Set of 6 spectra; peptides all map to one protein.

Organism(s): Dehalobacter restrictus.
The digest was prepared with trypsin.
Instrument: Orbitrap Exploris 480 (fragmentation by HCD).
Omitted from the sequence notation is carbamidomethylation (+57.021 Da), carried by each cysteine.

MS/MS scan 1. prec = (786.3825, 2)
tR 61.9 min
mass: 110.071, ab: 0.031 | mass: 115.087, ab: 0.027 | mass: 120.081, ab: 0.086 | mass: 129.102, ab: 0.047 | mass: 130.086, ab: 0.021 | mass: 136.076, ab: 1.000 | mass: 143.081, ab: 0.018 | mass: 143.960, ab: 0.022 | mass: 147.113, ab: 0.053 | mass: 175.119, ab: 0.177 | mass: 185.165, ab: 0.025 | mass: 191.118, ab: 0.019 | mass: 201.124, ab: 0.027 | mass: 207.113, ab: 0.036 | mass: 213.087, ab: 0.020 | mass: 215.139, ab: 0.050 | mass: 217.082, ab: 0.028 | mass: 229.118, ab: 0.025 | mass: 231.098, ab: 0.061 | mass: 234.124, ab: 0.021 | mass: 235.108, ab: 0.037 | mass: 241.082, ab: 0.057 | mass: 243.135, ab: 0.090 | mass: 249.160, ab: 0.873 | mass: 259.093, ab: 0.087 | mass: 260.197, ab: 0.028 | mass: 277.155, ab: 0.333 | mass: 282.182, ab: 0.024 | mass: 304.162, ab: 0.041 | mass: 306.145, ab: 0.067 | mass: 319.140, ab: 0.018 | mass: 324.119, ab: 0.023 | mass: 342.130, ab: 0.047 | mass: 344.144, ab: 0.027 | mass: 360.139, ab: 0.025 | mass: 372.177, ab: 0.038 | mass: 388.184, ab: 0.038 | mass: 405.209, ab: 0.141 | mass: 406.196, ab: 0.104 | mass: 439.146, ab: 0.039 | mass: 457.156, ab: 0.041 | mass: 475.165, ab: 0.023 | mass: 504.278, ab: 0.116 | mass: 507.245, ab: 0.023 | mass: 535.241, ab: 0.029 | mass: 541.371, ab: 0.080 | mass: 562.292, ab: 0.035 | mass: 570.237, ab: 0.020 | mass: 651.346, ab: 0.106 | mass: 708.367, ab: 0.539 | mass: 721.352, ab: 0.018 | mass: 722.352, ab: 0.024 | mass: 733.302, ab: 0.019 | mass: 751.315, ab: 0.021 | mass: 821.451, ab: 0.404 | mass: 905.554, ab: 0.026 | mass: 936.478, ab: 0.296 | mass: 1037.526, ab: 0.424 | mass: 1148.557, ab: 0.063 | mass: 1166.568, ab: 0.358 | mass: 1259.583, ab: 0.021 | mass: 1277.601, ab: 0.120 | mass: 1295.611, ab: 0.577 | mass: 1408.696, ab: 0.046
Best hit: YLEETDLGFVTER (0.99)
Assigned peaks:
- y1, 175.119
- y2, 304.162
- y3, 405.209
- y4, 504.278
- y5, 651.346
- y6, 708.367
- y7, 821.451
- y8, 936.478
- y9, 1037.526
- y10, 1166.568
- y11, 1295.611
- y12, 1408.696
- b2, 277.155
- b3, 406.196
- b4, 535.241
- b6, 751.315
- y10-H2O, 1148.557
- y11-H2O, 1277.601
- b3-H2O, 388.184
- b6-H2O, 733.302
- a2, 249.160
- a4, 507.245
- int(VT), 201.124
- int(ET-H2O), 213.087
- int(LE-CO), 215.139
- int(TD), 217.082
- int(DL), 229.118
- int(ET), 231.098
- int(EE-H2O), 241.082
- int(LE), 243.135
- int(EE), 259.093
- int(EET-H2O), 342.130
- int(EET), 360.139
- int(LEE), 372.177
- int(EETD), 475.165
- imm F, 120.081
- imm Y, 136.076

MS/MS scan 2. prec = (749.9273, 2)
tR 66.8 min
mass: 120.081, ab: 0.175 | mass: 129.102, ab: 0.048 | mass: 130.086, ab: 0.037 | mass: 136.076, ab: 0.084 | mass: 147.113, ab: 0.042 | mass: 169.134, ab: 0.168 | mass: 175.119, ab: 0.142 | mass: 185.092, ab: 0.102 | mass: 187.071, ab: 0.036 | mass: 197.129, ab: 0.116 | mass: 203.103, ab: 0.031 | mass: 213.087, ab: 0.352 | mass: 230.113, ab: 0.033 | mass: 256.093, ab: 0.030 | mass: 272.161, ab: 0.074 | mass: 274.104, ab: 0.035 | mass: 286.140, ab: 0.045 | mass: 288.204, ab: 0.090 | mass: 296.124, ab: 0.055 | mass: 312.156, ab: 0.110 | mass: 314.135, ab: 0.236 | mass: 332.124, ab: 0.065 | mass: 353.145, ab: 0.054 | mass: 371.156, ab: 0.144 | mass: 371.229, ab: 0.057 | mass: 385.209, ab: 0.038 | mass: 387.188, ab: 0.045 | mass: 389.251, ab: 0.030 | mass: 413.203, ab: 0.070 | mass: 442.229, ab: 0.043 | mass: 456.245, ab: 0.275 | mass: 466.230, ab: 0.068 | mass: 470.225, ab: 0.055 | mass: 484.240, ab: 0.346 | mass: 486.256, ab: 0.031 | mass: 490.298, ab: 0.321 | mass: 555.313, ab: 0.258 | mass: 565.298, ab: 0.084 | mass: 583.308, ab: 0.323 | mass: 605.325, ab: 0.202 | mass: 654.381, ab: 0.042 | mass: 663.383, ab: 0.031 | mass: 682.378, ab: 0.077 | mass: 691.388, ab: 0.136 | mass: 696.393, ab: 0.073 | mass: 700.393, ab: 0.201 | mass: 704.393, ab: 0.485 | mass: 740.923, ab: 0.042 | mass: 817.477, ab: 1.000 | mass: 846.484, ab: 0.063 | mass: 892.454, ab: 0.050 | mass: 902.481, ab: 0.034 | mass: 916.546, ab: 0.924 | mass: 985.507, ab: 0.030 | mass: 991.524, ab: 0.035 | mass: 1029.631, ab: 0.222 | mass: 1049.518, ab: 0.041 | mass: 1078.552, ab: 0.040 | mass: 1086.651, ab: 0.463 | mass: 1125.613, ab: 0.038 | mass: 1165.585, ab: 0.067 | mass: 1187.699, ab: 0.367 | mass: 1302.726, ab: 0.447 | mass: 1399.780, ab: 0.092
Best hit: VPDTGLVIVDTTLR (0.99)
Assigned peaks:
- y1, 175.119
- y2, 288.204
- y3, 389.251
- y4, 490.298
- y5, 605.325
- y6, 704.393
- y7, 817.477
- y8, 916.546
- y9, 1029.631
- y10, 1086.651
- y11, 1187.699
- y12, 1302.726
- y13, 1399.780
- y13++, 700.393
- b2, 197.129
- b3, 312.156
- b4, 413.203
- b5, 470.225
- b6, 583.308
- b7, 682.378
- y13-H2O++, 691.388
- b6-H2O, 565.298
- a2, 169.134
- a4, 385.209
- a5, 442.229
- a6, 555.313
- a7, 654.381
- precursor-H2O++, 740.923
- int(PD-CO), 185.092
- int(TT), 203.103
- int(PD), 213.087
- int(DTG-H2O), 256.093
- int(TGL), 272.161
- int(DTG), 274.104
- int(PDT-H2O), 296.124
- int(PDT), 314.135
- int(PDTG), 371.156
- int(TGLV), 371.229
- int(DTGL), 387.188
- int(PDTGL), 484.240

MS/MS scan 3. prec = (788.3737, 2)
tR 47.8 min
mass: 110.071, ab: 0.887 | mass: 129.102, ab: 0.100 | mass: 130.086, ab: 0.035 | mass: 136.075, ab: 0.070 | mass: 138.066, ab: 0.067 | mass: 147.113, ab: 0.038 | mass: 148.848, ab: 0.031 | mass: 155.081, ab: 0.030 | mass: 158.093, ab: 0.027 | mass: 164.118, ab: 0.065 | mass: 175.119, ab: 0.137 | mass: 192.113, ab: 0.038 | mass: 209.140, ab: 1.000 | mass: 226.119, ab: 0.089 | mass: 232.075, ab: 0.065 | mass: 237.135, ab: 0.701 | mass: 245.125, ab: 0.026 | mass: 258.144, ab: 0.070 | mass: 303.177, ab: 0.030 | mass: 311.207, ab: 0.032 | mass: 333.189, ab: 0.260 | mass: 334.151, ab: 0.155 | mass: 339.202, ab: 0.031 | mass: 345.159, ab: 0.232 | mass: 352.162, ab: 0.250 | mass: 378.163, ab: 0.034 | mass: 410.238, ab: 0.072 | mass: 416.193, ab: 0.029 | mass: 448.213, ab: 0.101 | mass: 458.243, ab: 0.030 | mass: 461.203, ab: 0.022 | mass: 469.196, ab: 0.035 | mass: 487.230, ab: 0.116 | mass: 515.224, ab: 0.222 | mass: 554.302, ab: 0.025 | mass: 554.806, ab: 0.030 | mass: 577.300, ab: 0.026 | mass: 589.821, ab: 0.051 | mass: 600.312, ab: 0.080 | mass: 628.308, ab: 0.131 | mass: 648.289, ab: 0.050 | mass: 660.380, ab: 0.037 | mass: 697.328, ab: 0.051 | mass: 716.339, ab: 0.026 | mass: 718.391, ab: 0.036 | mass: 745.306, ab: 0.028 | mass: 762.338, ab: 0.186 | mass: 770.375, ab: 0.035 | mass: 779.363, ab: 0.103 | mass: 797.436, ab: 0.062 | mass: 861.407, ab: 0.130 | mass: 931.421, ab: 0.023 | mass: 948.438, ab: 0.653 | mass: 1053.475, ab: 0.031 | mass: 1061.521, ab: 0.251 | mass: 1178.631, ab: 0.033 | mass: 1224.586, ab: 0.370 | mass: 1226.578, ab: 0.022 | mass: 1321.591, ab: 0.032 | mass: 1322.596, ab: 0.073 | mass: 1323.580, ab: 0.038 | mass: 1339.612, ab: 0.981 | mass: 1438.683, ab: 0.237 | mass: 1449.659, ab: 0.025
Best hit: HVDYISVNAEDASR (0.99)
Assigned peaks:
- y1, 175.119
- y3, 333.189
- y4, 448.213
- y6, 648.289
- y7, 762.338
- y8, 861.407
- y9, 948.438
- y10, 1061.521
- y11, 1224.586
- y12, 1339.612
- y13, 1438.683
- b2, 237.135
- b3, 352.162
- b4, 515.224
- b5, 628.308
- y1-NH3, 158.093
- y2-NH3, 245.125
- y7-NH3, 745.306
- y12-H2O, 1321.591
- y12-NH3, 1322.596
- b3-H2O, 334.151
- b6-H2O, 697.328
- a2, 209.140
- a4, 487.230
- a5, 600.312
- precursor-H2O++, 779.363
- int(VDY), 378.163
- imm H, 110.071
- imm Y, 136.075

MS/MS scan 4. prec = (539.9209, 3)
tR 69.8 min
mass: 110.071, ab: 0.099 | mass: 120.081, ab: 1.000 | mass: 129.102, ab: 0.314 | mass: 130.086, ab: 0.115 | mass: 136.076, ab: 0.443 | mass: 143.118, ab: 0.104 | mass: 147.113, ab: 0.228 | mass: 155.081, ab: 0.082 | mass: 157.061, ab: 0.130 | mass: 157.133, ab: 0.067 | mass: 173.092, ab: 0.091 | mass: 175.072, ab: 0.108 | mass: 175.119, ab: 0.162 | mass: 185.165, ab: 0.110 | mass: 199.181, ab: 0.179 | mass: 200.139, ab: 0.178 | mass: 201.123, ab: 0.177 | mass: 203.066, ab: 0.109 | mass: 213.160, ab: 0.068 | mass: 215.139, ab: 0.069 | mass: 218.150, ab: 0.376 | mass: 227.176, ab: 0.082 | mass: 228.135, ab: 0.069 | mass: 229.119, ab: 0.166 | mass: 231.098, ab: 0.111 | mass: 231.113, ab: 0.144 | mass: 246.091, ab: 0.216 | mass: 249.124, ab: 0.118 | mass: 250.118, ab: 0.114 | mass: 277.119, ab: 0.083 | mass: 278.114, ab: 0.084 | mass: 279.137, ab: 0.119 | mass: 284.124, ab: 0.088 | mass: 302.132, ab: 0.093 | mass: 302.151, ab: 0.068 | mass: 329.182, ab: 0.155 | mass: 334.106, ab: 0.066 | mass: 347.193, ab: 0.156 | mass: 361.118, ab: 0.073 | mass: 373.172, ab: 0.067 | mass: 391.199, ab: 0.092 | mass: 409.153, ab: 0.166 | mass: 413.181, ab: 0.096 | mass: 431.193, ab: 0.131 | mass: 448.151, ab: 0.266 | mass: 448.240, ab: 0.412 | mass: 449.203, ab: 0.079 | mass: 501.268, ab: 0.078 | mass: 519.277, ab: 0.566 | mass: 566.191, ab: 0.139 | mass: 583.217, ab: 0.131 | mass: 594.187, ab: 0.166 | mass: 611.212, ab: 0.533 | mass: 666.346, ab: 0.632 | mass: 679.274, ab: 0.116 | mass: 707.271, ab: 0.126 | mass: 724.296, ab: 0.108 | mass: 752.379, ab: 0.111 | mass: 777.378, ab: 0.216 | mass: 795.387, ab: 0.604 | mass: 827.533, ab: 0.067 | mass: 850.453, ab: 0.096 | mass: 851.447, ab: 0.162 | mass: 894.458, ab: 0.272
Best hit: SDMNYLVEFATEAK (0.99)
Assigned peaks:
- y1, 147.113
- y2, 218.150
- y3, 347.193
- y4, 448.240
- y5, 519.277
- y6, 666.346
- y7, 795.387
- y8, 894.458
- b2, 203.066
- b3, 334.106
- b4, 448.151
- b5, 611.212
- b6, 724.296
- y1-H2O, 129.102
- y1-NH3, 130.086
- y2-H2O, 200.139
- y2-NH3, 201.123
- y3-H2O, 329.182
- y5-H2O, 501.268
- y7-H2O, 777.378
- b5-NH3, 594.187
- b6-NH3, 707.271
- a2, 175.072
- a5, 583.217
- int(AT-H2O), 155.081
- int(AT), 173.092
- int(LV-CO), 185.165
- int(LV), 213.160
- int(VE), 229.119
- int(TE), 231.098
- int(MN), 246.091
- int(EF-CO), 249.124
- int(NY-CO), 250.118
- int(EF), 277.119
- int(NY), 278.114
- int(ATE-H2O), 284.124
- int(ATE), 302.132
- int(DMN), 361.118
- int(ATEA), 373.172
- int(NYL), 391.199
- int(MNY), 409.153
- int(EFAT), 449.203
- imm F, 120.081
- imm Y, 136.076

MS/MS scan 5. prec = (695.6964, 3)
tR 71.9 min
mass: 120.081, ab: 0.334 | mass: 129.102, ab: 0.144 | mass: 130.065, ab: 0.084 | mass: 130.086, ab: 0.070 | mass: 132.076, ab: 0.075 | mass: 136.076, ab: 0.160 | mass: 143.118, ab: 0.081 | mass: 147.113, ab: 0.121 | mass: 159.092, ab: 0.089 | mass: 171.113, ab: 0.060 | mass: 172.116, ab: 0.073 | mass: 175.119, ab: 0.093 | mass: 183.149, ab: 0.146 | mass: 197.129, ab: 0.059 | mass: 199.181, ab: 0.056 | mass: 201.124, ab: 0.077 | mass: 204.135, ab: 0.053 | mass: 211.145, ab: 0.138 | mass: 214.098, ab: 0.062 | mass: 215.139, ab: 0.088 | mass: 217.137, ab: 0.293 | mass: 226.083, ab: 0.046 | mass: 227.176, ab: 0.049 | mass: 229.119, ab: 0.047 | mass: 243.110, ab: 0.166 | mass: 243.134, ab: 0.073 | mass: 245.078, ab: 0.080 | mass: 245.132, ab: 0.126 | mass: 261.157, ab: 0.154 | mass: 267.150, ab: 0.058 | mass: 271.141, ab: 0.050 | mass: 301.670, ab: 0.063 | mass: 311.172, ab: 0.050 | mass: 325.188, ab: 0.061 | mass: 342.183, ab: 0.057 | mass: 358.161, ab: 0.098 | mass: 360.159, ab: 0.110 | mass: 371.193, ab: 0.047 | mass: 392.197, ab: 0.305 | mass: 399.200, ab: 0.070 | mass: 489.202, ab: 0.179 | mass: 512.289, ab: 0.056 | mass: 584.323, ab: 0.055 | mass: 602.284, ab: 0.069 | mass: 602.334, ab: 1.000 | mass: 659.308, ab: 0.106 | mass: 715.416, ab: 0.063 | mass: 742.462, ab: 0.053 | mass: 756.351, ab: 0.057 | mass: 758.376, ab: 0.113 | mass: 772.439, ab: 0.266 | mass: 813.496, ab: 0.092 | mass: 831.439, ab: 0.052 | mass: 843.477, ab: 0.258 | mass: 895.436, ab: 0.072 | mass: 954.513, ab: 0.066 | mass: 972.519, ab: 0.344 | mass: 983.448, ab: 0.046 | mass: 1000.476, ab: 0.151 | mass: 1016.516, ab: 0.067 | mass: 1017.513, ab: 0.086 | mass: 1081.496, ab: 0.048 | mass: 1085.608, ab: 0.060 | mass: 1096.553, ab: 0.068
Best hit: MLDEIGVNQIEAGIPIMGGK (0.99)
Assigned peaks:
- y1, 147.113
- y2, 204.135
- y3, 261.157
- y4, 392.197
- y6, 602.334
- y6++, 301.670
- y7, 715.416
- y8, 772.439
- y9, 843.477
- y10, 972.519
- y11, 1085.608
- b2, 245.132
- b3, 360.159
- b4, 489.202
- b5, 602.284
- b6, 659.308
- b7, 758.376
- b9, 1000.476
- y1-H2O, 129.102
- y1-NH3, 130.086
- y10-H2O, 954.513
- b9-NH3, 983.448
- a2, 217.137
- int(IG-CO), 143.118
- int(IG), 171.113
- int(IP-CO), 183.149
- int(LD-CO), 201.124
- int(IP), 211.145
- int(EI-CO), 215.139
- int(LD), 229.119
- int(NQ), 243.110
- int(EI), 243.134
- int(DE), 245.078
- int(GVN), 271.141
- int(PIM), 342.183
- int(LDE), 358.161
- int(QIE), 371.193
- int(GVNQ), 399.200

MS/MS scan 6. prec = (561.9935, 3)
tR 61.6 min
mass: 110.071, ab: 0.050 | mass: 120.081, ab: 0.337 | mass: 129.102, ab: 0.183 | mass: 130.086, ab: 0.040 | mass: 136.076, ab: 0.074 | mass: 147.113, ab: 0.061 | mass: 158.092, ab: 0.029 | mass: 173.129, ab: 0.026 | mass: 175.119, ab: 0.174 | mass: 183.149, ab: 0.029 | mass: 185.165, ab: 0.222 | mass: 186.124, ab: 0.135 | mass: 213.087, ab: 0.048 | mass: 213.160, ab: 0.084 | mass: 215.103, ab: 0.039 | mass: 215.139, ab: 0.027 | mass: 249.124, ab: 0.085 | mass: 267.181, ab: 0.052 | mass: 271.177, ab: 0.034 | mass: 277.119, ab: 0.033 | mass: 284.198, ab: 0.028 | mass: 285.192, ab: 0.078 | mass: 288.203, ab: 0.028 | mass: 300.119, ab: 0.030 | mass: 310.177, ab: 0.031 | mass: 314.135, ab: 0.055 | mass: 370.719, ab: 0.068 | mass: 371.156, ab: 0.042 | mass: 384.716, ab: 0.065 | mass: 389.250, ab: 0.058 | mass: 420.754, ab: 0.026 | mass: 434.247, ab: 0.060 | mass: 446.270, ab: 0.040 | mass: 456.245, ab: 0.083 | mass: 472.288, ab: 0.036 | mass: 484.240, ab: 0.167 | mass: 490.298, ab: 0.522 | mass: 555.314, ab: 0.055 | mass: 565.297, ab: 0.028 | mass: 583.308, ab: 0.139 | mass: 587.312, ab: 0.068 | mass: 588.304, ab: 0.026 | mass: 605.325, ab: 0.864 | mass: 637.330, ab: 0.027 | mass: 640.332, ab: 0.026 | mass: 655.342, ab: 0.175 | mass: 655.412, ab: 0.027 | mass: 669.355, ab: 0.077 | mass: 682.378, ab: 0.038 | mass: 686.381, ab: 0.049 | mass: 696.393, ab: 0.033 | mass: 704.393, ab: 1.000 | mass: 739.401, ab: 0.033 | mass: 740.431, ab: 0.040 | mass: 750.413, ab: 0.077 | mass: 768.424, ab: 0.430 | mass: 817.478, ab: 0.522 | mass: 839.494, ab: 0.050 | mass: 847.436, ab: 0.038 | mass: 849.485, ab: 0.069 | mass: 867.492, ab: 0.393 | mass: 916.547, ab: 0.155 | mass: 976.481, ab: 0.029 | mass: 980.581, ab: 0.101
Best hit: GKVPDTGLVIVDTTLR (0.99)
Assigned peaks:
- y1, 175.119
- y2, 288.203
- y3, 389.250
- y4, 490.298
- y5, 605.325
- y6, 704.393
- y7, 817.478
- y8, 916.547
- b2, 186.124
- b3, 285.192
- b7, 655.342
- b8, 768.424
- b8++, 384.716
- b9, 867.492
- b9++, 434.247
- b10, 980.581
- y1-NH3, 158.092
- y2-NH3, 271.177
- y4-H2O, 472.288
- y5-H2O, 587.312
- y5-NH3, 588.304
- y6-H2O, 686.381
- b3-H2O, 267.181
- b7-H2O, 637.330
- b8-H2O, 750.413
- b9-H2O, 849.485
- a8, 740.431
- a9, 839.494
- int(LV-CO), 185.165
- int(PD), 213.087
- int(LV), 213.160
- int(VD), 215.103
- int(TL), 215.139
- int(PDT), 314.135
- int(PDTG), 371.156
- int(PDTGL), 484.240
- int(PDTGLV), 583.308

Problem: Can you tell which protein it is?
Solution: Homocitrate synthase (nifV, A0A857DKU3).

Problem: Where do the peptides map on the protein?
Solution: GKVPDTGLVIVDTTLR (2-17), VPDTGLVIVDTTLR (4-17), MLDEIGVNQIEAGIPIMGGK (38-57), HVDYISVNAEDASR (132-145), SDMNYLVEFATEAK (146-159), YLEETDLGFVTER (246-258).

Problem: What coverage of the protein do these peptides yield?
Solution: Of 379 residues, they cover 77 (20%).